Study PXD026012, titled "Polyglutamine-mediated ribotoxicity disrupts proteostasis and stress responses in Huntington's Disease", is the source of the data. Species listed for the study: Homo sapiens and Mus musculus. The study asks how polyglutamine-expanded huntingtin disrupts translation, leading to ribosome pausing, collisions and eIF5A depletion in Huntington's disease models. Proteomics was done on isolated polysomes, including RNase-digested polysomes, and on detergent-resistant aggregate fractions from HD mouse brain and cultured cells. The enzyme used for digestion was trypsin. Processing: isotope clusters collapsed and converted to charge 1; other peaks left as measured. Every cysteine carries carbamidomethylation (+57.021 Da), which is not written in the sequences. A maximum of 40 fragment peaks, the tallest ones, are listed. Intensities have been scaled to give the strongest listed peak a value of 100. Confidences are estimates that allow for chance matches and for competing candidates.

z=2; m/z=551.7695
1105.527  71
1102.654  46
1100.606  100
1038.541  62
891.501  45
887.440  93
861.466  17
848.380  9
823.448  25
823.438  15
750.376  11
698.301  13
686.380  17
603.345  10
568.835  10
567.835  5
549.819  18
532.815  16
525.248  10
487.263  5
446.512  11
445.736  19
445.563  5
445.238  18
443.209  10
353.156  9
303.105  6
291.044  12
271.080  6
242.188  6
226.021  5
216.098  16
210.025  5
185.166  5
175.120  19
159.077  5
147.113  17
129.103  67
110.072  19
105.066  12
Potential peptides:
- SQHM(ox)TEVVR (prob. 99%)
Error: +0.7 ppm | Cleavages seen: 4 of 8 | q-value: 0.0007 | Measured neutral mass: 1101.524 Da | Order not shown by the fragments: S1-Q2, T5-V8
Matched peaks: {"imm. H": 110.072, "y1+": 175.120, "b2+": 216.098, "b3+": 353.156, "y5+": 603.345, "y6-CH4SO+": 686.380, "y6+": 750.376, "y7-CH4SO+": 823.438, "y7+": 887.440}